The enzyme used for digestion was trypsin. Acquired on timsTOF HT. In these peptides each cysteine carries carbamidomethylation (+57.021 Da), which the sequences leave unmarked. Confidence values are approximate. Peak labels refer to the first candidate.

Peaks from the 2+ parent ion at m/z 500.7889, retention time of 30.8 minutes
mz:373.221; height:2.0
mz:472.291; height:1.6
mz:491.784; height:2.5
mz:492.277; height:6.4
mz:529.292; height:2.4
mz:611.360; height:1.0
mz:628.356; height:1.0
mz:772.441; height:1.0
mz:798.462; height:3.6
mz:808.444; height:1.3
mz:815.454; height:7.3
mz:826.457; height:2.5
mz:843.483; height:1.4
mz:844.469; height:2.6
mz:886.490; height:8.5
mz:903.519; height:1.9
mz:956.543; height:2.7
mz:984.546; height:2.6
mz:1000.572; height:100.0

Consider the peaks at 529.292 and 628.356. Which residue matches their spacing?
Gap: 99.064 | Match: valine (V) | Residue mass: 99.068

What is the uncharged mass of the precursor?
999.563 Da, where the mass equals 2 times (m/z − 1.00728).

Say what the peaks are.
precursor 1000.572 | y8-NH3 886.490 | y7-NH3 815.454 | precursor-NH3^2 492.277 | a8 798.462 | precursor-H2O^2 491.784 | b8 826.457 | b5 529.292 | y3 373.221 | y8 903.519 | y4 472.291 | b8-H2O 808.444 | b6 628.356 | y5-NH3 611.360

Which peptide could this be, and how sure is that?
#1 PAGFRVPTR (very high)

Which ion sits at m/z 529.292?
m/z 529.292: b5, the first 5 residues (PAGFR), charge 1+.